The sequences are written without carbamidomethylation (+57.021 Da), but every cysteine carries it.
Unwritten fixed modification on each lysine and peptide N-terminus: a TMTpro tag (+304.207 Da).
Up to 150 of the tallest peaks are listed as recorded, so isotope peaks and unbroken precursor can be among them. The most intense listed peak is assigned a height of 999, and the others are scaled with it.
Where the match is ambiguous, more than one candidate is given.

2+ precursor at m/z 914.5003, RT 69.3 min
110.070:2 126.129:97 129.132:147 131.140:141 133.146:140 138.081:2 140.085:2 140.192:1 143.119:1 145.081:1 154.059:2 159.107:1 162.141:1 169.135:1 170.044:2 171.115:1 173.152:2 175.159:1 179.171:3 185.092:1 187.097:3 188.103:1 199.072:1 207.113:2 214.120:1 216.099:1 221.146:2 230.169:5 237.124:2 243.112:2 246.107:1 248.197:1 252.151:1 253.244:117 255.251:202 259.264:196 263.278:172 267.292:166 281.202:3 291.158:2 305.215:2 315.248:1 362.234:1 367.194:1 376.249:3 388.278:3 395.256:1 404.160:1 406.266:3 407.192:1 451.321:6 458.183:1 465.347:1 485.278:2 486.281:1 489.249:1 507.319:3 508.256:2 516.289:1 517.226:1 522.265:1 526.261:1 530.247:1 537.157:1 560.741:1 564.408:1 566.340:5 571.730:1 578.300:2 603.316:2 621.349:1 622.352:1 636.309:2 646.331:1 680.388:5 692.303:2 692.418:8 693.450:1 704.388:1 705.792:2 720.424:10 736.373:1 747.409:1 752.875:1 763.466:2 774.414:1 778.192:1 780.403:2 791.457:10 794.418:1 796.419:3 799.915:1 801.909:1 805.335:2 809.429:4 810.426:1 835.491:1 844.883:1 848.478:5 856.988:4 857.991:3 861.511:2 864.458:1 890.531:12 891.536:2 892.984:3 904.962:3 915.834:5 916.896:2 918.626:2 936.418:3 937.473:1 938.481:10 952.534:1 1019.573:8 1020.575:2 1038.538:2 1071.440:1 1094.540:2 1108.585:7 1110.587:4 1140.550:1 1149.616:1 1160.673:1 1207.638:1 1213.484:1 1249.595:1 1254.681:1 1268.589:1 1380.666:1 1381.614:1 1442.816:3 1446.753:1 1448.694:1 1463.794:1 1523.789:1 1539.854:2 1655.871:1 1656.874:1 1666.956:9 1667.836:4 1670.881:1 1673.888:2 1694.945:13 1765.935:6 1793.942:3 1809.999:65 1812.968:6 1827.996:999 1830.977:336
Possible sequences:
* TTNVAVEENKD - high, 85%
Modified residues: only the fixed ones
Molecular formula: C65[13C]14H132N16[15N]4O28
Calculated mass: 1826.9871 Da
Error: -0.6 ppm
Intensity explained: 53%
Bond coverage: 10 of 10
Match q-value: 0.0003
From protein: High-mobility group nucleosome binding domain 5 (Hmgn5, G3I1P6)
Taxon: Cricetulus griseus
Observed mass: 1826.986 Da
Stretches of unproven order: none
Peak annotations:
* 1827.996 = p
* 129.132 = tag reporter
* 131.140 = tag reporter
* 133.146 = tag reporter
* 126.129 = tag reporter
* 1694.945 = b10
* 890.531 = b6
* 791.457 = b5
* 938.481 = y5
* 720.424 = b4
* 1666.956 = a10
* 1019.573 = b7
* 1108.585 = y7
* 680.388 = y3
* 566.340 = y2
* 809.429 = y4
* 406.266 = b1
* 507.319 = b2
* 891.536 = b6 13C
* 305.215 = cleaved tag
* 1020.575 = b7 13C
* 763.466 = a5
* 810.426 = y4 13C
* 621.349 = b3
* 1207.638 = y8

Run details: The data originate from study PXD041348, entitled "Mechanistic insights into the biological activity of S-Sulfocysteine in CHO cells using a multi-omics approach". Species of origin: Cricetulus griseus. Sample conditions: run type: fraction series; strain: CHO-K1 GS; material: cells; extract: tryptic peptides, high pH reversed-phase fraction; fraction: fraction 1. Cleaved with trypsin. The mass spectrometer was timsTOF Pro.